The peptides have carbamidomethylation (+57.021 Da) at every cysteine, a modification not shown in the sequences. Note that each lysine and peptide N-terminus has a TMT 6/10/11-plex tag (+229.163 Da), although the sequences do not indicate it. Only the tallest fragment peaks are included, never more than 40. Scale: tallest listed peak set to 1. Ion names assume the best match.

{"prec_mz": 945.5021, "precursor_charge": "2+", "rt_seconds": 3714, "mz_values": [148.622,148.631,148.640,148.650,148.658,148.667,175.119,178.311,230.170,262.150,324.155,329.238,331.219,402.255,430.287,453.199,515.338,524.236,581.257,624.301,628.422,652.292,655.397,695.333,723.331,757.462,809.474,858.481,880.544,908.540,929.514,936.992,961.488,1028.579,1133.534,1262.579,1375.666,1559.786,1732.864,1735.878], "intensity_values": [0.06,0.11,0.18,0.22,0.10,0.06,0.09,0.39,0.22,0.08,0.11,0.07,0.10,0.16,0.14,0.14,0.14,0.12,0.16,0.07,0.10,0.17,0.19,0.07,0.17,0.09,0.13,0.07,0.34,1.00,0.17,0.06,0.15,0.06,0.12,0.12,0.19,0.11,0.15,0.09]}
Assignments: [(175.119, "y(1) +R"), (961.488, "y(9)"), (1133.534, "y(11) +GD"), (1262.579, "y(12) +E"), (1375.666, "y(13) +I"), (1559.786, "y(15) +AI"), (331.219, "b(1) +T"), (402.255, "b(2) +A"), (515.338, "b(3) +I"), (628.422, "b(4) +I"), (757.462, "b(5) +E"), (929.514, "b(7) +GD"), (1028.579, "b(8) +V"), (936.992, "prec-NH3²⁺"), (230.170, "tag ion")]
Candidate: TAIIEGDVVGGTCVNR
How sure: firm
Other candidates: none close
Modifications: only the fixed ones
Formula: C76[13C]4H137N22[15N]O27S
Calculated monoisotopic mass: 1888.9880 Da
Precursor error: +0.9 ppm
Bond coverage: 8 of 15
Residues the ladder does not order: G6-D7, V9-N15

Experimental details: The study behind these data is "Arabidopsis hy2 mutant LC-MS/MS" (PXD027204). The sample comes from Arabidopsis thaliana. Sample conditions: strain: Col-4; material: seedlings; genotype: wild type; medium: half-strength Murashige and Skoog, 1% sucrose, agar; fraction: 5. Proteins were digested with trypsin. Instrument: Orbitrap Fusion Lumos, HCD.